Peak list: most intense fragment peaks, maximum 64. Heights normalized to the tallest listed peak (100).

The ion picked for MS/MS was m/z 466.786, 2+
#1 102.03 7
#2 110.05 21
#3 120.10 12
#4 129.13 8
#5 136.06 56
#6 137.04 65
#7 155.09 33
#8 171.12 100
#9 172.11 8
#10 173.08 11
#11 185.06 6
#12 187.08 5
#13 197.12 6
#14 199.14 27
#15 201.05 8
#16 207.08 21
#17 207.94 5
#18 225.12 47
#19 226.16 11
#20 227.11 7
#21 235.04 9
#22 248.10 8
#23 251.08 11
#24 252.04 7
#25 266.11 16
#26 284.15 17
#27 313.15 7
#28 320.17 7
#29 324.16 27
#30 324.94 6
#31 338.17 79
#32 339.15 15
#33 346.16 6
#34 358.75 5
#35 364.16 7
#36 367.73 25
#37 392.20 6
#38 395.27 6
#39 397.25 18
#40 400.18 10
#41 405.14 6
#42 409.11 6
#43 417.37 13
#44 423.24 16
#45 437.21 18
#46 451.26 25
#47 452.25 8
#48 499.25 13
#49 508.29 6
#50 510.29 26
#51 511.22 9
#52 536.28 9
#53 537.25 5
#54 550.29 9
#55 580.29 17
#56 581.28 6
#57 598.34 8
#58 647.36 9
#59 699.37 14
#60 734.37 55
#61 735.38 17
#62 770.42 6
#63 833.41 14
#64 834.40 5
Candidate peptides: {"VVSHLIEK[+8.0142]": "very strong, 99%"}
Intensity explained: 50% | Source protein: Plakophilin-3 (PKP3, Q9Y446) | Position in protein: 696-703 | Observed mass: 931.557 Da
Peak labels: imm H = 110.05, y1-H2O = 137.04, y1 = 155.09, a2 = 171.12, b2 = 199.14, y2-H2O = 266.11, y2 = 284.15, y5²⁺ = 324.16, y6²⁺ = 367.73, a4 = 395.27, y3 = 397.25, b4-H2O = 405.14, y7²⁺ = 417.37, b4 = 423.24, a5 = 508.29, y4 = 510.29, y4 iso1 = 511.22, b5 = 536.28, y5 = 647.36, y6 = 734.37, y6 iso1 = 735.38, y7 = 833.41, y7 iso1 = 834.40

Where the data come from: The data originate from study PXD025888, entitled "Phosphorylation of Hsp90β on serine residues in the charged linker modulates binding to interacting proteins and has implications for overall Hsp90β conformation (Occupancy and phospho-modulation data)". Source species: Homo sapiens. Instrument = Orbitrap Fusion. Fragment tolerance: 0.5 m/z.